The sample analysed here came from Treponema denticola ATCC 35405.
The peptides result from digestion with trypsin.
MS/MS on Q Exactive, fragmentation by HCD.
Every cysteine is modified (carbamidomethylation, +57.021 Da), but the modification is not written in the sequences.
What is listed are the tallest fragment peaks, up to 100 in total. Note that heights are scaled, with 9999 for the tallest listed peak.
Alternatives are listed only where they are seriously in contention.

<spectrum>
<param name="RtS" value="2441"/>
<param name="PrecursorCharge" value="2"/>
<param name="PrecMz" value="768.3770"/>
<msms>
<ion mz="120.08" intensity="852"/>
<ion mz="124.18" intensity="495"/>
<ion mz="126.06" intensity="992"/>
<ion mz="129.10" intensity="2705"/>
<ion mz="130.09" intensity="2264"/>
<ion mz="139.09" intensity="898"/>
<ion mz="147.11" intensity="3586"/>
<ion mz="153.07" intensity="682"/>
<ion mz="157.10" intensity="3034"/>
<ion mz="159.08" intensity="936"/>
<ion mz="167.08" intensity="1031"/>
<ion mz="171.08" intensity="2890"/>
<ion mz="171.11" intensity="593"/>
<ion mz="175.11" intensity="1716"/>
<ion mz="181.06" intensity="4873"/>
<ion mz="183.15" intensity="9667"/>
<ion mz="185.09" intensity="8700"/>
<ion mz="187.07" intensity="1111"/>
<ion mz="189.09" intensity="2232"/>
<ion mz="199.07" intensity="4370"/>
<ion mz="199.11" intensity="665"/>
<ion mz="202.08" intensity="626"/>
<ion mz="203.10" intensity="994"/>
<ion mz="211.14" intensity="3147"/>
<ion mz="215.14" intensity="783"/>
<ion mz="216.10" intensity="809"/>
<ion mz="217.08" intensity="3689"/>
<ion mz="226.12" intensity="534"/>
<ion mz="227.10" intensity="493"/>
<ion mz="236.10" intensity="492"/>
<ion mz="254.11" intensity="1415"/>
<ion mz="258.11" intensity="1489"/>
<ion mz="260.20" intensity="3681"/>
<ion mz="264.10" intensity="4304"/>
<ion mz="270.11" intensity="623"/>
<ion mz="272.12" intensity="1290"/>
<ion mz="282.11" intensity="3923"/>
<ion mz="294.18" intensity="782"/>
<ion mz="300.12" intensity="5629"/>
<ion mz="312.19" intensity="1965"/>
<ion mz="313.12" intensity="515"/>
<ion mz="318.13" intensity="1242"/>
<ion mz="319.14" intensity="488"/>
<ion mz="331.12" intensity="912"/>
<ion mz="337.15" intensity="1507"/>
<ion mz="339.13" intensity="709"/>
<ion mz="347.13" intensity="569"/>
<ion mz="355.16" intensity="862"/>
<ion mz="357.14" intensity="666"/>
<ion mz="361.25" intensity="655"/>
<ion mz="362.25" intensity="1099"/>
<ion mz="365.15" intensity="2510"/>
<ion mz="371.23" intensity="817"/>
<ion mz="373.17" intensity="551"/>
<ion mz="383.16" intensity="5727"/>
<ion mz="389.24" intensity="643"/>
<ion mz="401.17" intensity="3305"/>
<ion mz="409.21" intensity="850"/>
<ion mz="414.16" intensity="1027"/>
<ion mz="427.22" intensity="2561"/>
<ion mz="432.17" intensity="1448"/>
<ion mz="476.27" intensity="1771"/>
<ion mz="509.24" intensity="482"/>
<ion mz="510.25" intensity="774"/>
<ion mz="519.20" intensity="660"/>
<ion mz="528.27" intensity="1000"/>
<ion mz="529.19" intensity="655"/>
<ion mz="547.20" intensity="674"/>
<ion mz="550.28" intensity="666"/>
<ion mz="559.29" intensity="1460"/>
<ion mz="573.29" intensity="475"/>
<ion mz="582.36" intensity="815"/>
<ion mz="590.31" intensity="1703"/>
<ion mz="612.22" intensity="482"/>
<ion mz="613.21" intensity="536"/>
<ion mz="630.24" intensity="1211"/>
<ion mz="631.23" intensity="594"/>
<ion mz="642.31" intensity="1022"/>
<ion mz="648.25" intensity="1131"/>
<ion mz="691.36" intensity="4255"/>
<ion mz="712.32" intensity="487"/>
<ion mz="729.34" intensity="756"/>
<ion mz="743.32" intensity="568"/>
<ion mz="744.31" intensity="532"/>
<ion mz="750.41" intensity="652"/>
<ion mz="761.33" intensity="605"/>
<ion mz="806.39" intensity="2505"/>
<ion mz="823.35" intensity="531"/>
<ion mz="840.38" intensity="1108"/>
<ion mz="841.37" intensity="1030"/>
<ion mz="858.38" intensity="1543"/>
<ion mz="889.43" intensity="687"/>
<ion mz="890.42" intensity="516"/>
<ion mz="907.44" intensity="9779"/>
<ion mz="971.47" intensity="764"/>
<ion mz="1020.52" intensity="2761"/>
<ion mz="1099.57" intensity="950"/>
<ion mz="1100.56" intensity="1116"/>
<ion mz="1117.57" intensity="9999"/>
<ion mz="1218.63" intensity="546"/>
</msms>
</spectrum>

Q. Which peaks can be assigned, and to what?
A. 147.11 is y1; 260.20 is y2; 389.24 is y3; 476.27 is y4; 590.31 is y5; 691.36 is y6; 806.39 is y7; 907.44 is y8; 1020.52 is y9; 1117.57 is y10; 559.29 is y10++; 1218.63 is y11; 217.08 is b2; 318.13 is b3; 129.10 is y1-H2O; 130.09 is y1-NH3; 371.23 is y3-H2O; 573.29 is y5-NH3; 889.43 is y8-H2O; 890.42 is y8-NH3; 1099.57 is y10-H2O; 550.28 is y10-H2O++; 199.07 is b2-H2O; 300.12 is b3-H2O; 401.17 is b4-H2O; 189.09 is a2; 294.18 is int. TPI-H2O; 312.19 is int. TPI; 313.12 is int. DTN-H2O; 331.12 is int. DTN; 427.22 is int. PITD; 432.17 is int. TDTN; 642.31 is int. PITDTN

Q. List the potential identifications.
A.
1) ESTTPITDTNSEIK: 0.99

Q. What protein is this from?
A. Conserved domain protein (TDE_1615, Q73M94), residues 120 to 133.

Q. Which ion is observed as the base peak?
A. m/z 1117.57 is labelled y10, which refers to the last 10 residues (PITDTNSEIK), charge 1+.

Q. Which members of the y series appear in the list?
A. y1, y2, y3, y4, y5, y6, y7, y8, y9, y10 and y11.

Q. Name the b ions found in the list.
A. b2 and b3.